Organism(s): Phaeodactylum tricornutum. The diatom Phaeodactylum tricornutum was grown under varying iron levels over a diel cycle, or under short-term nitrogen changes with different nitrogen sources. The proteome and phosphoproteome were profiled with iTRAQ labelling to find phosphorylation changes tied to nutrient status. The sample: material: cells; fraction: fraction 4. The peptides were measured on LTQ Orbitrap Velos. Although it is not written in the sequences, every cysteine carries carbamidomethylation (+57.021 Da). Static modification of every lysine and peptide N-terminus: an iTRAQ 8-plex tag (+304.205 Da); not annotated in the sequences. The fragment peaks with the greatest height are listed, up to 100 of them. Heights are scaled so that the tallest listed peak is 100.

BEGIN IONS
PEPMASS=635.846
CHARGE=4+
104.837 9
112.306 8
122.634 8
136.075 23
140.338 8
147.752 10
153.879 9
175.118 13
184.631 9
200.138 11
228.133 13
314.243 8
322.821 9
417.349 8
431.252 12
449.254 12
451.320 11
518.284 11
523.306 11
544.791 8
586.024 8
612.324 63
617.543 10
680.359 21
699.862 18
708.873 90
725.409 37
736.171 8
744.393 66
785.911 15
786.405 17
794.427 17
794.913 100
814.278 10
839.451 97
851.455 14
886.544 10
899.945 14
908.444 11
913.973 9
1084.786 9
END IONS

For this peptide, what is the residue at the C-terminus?
R, that is, arginine.

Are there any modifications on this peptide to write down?
Negative.

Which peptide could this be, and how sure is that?
GSYLNITAGTMEEVYKR
Est. probability: 99%
Not ruled out: nothing close

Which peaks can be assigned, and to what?
136.08: immonium Y; 175.12: y_1; 200.14: int LN-CO; 228.13: int LN; 431.25: b_2-H2O; 612.32: b_3; 680.36: y_8^2; 699.86: y_9-H2O^2; 708.87: y_9^2; 725.41: b_4; 744.39: y_10^2; 785.91: y_11-H2O^2; 786.41: y_11-NH3^2; 794.91: y_11^2; 839.45: b_5; 851.46: y_12^2